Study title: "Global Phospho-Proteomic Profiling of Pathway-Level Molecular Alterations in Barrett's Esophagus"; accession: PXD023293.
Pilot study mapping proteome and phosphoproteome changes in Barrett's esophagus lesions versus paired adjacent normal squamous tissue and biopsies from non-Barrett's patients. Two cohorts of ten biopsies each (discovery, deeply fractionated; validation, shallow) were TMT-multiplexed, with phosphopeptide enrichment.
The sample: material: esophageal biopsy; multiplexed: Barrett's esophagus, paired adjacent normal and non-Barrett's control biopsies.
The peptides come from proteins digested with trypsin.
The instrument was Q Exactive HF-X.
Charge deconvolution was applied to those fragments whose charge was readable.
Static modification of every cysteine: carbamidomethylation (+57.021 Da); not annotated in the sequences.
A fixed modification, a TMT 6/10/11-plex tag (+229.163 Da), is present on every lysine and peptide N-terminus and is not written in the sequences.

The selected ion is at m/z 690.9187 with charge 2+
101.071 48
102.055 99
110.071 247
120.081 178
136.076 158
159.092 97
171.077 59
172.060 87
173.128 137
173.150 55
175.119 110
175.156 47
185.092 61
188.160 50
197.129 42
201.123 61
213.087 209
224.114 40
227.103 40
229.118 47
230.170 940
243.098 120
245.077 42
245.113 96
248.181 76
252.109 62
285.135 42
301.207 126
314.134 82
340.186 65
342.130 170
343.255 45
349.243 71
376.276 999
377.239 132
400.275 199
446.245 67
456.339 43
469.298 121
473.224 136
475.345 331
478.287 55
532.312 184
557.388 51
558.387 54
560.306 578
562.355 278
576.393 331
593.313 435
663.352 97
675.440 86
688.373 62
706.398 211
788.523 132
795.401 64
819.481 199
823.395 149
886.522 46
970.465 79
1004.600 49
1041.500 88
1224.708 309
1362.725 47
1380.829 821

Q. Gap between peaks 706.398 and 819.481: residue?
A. Taking the difference yields 113.083, in agreement with leucine or isoleucine (L/I), residue mass 113.084.

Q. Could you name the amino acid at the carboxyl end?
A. It is lysine (K).

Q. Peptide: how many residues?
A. 7 amino acid residues.

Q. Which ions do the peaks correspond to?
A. y1 (376.276), y2 (562.355), y3 (675.440), y4 (788.523), y6 (1004.600), b1 (377.239), b2 (478.287), b3 (593.313), b4 (706.398), b5 (819.481), y5-NH3 (886.522), a1 (349.243), p (1380.829), imm(F) (120.081), imm(W) (159.092), cleaved tag (230.170)

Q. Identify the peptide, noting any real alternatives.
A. FTDLIWK (very strong, 99%)

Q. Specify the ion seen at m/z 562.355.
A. For m/z 562.355, the assignment is y2: the last 2 residues (WK), charge 1+.

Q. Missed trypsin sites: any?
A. Missed sites: 0.

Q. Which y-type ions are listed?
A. y1, y2, y3, y4 and y6.